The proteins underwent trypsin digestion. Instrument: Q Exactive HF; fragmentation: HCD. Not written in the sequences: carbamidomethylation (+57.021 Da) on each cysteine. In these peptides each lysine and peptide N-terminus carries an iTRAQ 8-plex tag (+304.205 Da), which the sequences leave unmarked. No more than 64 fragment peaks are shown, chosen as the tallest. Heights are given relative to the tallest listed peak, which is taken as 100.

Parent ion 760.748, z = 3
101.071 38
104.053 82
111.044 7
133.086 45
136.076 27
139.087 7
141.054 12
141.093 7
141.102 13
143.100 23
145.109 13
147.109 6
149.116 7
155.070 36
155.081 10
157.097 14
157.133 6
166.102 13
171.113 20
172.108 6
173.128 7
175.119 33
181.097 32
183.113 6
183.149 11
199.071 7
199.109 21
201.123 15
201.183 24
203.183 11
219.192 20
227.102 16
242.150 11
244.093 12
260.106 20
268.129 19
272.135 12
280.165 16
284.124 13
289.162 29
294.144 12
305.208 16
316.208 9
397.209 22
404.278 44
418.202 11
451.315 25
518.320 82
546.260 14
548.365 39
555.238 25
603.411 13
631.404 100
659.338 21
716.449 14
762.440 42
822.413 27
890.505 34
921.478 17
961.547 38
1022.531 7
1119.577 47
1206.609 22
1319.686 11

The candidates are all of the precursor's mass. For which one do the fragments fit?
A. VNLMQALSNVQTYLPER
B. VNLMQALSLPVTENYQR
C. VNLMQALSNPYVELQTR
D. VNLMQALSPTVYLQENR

Final answer: D, VNLMQALSPTVYLQENR. b and y ions that find a matching peak: 10 for A, 10 for B, 10 for C and 17 for D.

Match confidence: 99%
Peak annotations: 101.071 (immonium Q), 104.053 (immonium M), 136.076 (immonium Y), 171.113 (internal PT-CO), 173.128 (internal LS-CO), 175.119 (y1), 181.097 (internal PT-H2O), 183.113 (internal LS-H2O), 199.109 (internal PT), 201.123 (internal LS), 242.150 (internal LQ), 244.093 (internal EN), 260.106 (internal MQ), 272.135 (y2-NH3), 289.162 (y2), 404.278 (b1), 418.202 (y3), 518.320 (b2), 546.260 (y4), 603.411 (a3), 631.404 (b3), 659.338 (y5), 762.440 (b4), 822.413 (y6), 890.505 (b5), 921.478 (y7), 961.547 (b6), 1022.531 (y8), 1119.577 (y9), 1206.609 (y10), 1319.686 (y11)